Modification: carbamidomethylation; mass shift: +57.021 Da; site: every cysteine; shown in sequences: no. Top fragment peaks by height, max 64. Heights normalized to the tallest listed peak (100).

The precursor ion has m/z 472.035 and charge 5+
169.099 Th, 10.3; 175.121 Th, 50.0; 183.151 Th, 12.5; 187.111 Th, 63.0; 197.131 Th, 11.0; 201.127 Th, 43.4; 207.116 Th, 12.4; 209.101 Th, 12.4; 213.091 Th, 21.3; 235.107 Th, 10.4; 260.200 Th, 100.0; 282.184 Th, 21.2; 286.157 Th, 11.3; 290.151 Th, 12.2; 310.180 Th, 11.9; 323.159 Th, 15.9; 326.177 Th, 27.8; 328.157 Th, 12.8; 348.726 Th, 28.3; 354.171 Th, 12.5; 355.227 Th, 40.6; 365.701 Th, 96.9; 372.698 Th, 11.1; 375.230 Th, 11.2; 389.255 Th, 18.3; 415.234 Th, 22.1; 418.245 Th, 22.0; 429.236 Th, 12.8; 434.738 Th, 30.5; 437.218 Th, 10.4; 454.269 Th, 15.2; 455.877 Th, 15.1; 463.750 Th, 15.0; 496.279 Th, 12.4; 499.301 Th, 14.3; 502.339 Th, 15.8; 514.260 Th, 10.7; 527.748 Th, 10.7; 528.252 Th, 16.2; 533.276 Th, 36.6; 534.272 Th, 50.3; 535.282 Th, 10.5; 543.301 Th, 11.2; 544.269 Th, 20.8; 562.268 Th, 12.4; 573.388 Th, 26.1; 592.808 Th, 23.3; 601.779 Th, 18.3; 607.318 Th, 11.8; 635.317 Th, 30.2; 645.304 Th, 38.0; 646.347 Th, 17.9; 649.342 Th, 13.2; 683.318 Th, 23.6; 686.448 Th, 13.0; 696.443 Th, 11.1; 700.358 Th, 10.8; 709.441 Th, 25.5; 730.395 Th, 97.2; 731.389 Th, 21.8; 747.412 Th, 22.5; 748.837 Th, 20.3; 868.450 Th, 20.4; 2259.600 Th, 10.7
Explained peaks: y1+ +R (175.121), y2+ +D (290.151), y3+ +K (418.245), y4+ +D (533.276), y5+ +I (646.347), y6+ +T (747.412), y8++ +ML (496.279), b2+ +HA (209.101), b9++ (528.252), b10++ +F (601.779), b11++ +Y (683.318), b11+++ (455.877), b12++ +M (748.837), y6-NH3+ (730.395), y6-NH3++ (365.701), b3-H2O+ (328.157)
Call: HAHENDITHFYMLTIDKDR
Est. probability: 0.90
Next best: none found
Formula: C103H154N30O32S
Calculated mass: 2355.1066 Da
Share of listed intensity explained: 32%
Cleavages seen: 11 of 18
Species: Homo sapiens
Stretches of unproven order: H1-A2, H3-H9

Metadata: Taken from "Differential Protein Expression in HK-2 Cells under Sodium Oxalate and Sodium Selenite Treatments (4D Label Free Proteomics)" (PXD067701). Sample species: Homo sapiens. The sample: strain: HK-2; material: cells. Digestion was done with trypsin. Instrument = Q Exactive; fragmentation = HCD.